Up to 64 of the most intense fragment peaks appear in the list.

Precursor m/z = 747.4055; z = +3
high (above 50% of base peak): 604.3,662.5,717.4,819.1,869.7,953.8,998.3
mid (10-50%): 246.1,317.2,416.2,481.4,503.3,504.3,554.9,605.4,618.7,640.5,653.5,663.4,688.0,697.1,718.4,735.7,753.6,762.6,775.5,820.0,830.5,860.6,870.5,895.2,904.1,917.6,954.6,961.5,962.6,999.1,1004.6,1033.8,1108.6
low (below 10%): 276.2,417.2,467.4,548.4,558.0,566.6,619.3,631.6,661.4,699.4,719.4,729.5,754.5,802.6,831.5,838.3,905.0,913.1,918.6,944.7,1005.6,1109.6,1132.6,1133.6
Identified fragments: 246.1 y2 | 317.2 y3 | 416.2 y4 | 417.2 y4 M+1 | 481.4 b6(2+) | 503.3 y5 | 504.3 y5 M+1 | 548.4 b2 | 554.9 b7(2+) | 558.0 y11-H2O(2+) | 604.3 y6 | 605.4 y6 M+1 | 640.5 y12(2+) | 653.5 b9-H2O(2+) | 661.4 b3 | 662.5 b9(2+) | 697.1 b10-H2O(2+) | 699.4 y7-H2O | 717.4 y7 | 753.6 b11-H2O(2+) | 762.6 b11(2+) | 775.5 b5 | 819.1 b12(2+) | 830.5 y8 | 831.5 y8 M+1 | 860.6 b13-H2O(2+) | 869.7 b13(2+) | 904.1 b14-H2O(2+) | 913.1 b14(2+) | 917.6 y9 | 918.6 y9 M+1 | 953.8 b15-H2O(2+) | 961.5 b6 | 998.3 b16(2+) | 1004.6 y10 | 1005.6 y10 M+1 | 1033.8 b17(2+) | 1108.6 b7 | 1109.6 b7 M+1 | 1132.6 y11 | 1133.6 y11 M+1
Possible peptides:
1) [TMTpro]-DQLGGWFQSSLLTSVAAR (confidence 0.99)
Modifications: a TMTpro tag on the N-terminus
Theoretical neutral mass: 2239.1922 Da
Explained intensity: 79%
Protein: Isoleucine--tRNA ligase, mitochondrial (IARS2, Q9NSE4)
Location: 626-643
Neutral mass: 2239.195 Da

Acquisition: Origin (species): Homo sapiens. The sample: material: retina (macular punch inferior to fovea); mixed in multiplex: post-mortem interval 12 h and 18 h, 7 donors; fraction: high pH fraction 32% acetonitrile. Enzyme used for proteolysis: trypsin. These are CID spectra acquired on Orbitrap Eclipse. The fragment scans are low resolution (about ±0.5 m/z).